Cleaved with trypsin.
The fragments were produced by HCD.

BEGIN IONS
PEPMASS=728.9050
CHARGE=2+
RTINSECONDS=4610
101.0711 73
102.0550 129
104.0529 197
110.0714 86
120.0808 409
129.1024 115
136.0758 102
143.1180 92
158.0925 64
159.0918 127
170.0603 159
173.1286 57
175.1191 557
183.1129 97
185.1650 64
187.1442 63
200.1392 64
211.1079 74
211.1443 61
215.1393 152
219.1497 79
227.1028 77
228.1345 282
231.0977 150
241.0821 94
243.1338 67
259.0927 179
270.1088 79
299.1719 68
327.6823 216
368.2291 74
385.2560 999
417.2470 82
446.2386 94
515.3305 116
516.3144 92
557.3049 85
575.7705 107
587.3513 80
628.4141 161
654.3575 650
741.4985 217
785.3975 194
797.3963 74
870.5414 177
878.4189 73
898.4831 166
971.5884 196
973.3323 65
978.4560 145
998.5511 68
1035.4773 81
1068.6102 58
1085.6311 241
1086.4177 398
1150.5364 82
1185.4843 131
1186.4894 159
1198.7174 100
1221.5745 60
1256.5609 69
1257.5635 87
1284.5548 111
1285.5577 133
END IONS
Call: EELNTELLNLLR
Posterior probability: 99%
Next best: -
PTMs: none | Formula: C63H109N17O22 | Cleavages seen: 8 of 11 | Termini: one end was not made by the enzyme | Residues the ladder does not order: N9-L11
Assignments: {"y1 +R": 175.1191, "y4 +NLL": 515.3305, "y5 +L": 628.4141, "y6 +L": 741.4985, "y7 +E": 870.5414, "y8 +T": 971.5884, "y9 +N": 1085.6311, "y10 +L": 1198.7174, "b2 +EE": 259.0927, "y1-NH3": 158.0925, "y9-NH3": 1068.6102, "b2-H2O": 241.0821, "a1": 102.0550, "a2": 231.0977}